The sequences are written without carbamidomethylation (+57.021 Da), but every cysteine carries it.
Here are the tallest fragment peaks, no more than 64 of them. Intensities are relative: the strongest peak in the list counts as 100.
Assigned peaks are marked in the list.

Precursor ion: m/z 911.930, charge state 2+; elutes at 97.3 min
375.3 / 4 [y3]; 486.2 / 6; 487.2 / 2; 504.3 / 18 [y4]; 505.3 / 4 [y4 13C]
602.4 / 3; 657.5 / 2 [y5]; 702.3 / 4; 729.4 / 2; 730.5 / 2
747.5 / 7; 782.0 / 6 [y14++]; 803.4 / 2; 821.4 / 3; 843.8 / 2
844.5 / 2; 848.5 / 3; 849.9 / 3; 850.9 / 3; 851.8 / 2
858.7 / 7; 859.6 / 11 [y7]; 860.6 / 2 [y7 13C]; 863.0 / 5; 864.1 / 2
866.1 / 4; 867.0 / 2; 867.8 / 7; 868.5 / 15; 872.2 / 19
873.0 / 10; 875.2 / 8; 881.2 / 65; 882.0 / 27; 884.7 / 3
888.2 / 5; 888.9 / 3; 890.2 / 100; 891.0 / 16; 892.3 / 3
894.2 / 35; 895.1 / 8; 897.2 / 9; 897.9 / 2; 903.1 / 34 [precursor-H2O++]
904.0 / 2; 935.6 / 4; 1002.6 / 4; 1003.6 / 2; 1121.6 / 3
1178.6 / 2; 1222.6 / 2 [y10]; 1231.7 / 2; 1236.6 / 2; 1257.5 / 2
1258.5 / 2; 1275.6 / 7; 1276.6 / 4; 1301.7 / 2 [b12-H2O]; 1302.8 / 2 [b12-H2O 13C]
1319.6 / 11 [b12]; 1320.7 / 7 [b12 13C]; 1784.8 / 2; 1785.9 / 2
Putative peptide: LFIGGLSFETTDESLR with a calcium ion in place of two protons (+37.947 Da); the site is not settled (prob. 0.40); alternatively other (prob. 0.60)

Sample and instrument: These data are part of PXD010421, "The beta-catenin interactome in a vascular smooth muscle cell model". The sample was taken from Rattus norvegicus. Sample conditions: strain: A10 (ATCC CRL-1476); material: aortic vascular smooth muscle cells; medium: high glucose DMEM with 10% fetal bovine serum; treatment: rabbit serum control pull-down; extract: immunoprecipitate eluate. Proteolysis was carried out with trypsin. For these measurements the instrument was LTQ Orbitrap Elite and fragmentation was done by CID. The fragment scans are low resolution (about ±0.5 m/z).